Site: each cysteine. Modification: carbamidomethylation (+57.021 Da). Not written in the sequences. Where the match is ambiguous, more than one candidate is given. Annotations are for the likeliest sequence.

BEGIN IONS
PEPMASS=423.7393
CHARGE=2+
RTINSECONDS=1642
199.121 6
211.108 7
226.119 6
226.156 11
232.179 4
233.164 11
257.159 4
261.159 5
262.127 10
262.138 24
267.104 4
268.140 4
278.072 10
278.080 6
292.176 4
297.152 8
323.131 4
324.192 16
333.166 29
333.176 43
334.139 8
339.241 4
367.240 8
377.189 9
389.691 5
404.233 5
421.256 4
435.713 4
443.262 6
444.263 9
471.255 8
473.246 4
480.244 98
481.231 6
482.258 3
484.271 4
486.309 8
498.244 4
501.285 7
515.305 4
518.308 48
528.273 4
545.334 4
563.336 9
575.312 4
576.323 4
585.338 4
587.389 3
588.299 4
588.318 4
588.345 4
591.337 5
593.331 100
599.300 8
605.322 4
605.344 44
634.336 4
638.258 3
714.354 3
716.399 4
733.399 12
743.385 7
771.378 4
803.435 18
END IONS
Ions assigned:
262.138,y2 +DK
333.176,y3 +A
480.244,y4 +F
593.331,y5 +I
585.338,b6
575.312,y5-H2O
226.156,a3
334.139,int(FAD)
443.262,int(T[Dehydrated]VIF)
Candidates, best first:
  AT[Dehydrated]VIFADK (0.85)
  another sequence or form (0.15)
Calculated mass: 845.4647 Da
Backbone bonds with an ion: 4 of 7
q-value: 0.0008
Source protein: DNA-directed RNA polymerase subunit beta' (rpoC, Q9AAU1)
Measured neutral mass: 845.464 Da
Order not fixed by the main ion series: A1-V3, D7-K8

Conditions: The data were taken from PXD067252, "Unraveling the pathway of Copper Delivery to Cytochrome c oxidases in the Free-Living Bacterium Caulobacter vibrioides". The sample analysed here came from Caulobacter vibrioides NA1000. Conditions of this sample: strain: NA1000; material: whole cells. The proteins had been digested by trypsin. Acquisition was done on timsTOF Pro.